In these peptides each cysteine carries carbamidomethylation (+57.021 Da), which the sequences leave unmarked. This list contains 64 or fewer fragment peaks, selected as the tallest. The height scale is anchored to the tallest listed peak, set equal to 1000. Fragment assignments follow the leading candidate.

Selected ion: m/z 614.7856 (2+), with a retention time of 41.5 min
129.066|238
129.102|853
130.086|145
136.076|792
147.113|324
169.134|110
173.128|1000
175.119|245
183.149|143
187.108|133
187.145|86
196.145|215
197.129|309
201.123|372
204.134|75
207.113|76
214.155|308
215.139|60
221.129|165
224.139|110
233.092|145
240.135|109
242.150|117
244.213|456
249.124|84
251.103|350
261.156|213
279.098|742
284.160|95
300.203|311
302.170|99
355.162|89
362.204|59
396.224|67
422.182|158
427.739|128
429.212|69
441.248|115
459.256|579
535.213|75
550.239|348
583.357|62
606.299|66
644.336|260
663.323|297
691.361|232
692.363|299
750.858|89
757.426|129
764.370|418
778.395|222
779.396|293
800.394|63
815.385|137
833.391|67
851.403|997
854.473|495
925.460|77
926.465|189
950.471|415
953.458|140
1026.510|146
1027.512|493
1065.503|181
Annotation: 175.119 is y(1) +R, 422.182 is y(3) +SC, 550.239 is y(4) +Q, 663.323 is y(5) +I, 764.370 is y(6) +T, 851.403 is y(7) +S, 950.471 is y(8) +V, 1065.503 is y(9) +D, 279.098 is b(2) +YD, 833.391 is y(7)-H2O, 251.103 is a(2), 136.076 is imm Y
Top hit: YDVSTIQSCR
Certainty: 99%
Modified residues: only the fixed ones; Error: +1.0 ppm; Matched intensity: 31%; Bonds covered: 8 of 9; Organism: Entamoeba histolytica; Observed mass: 1227.557 Da; Order not shown by the fragments: S8-C9
Looks chimeric with: TVTFSPSSSSVK, 2+, precursor 613.82. Ions: 147.113 is y(1), 201.123 is b(2), 302.170 is b(3), 691.361 is y(7), 778.395 is y(8), 925.460 is y(9), 1026.510 is y(10)

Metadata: The sample under study is from Entamoeba histolytica HM-1:IMSS. DSP crosslinking, anti-HA agarose immunoprecipitation, HA-peptide elution; SP3 cleanup, reduction/alkylation, on-bead trypsin digestion; nanoLC C18 reverse-phase, Orbitrap Fusion Lumos DDA with HCD; Mascot/Scaffold search. Experimental condition: strain: HM-1:IMSS; material: trophozoites; genotype: HA-EhRacM overexpression; treatment: DSP crosslinking; medium: BIS medium; extract: anti-HA co-immunoprecipitation eluate. Proteolysis: trypsin. Run on Orbitrap Fusion Lumos.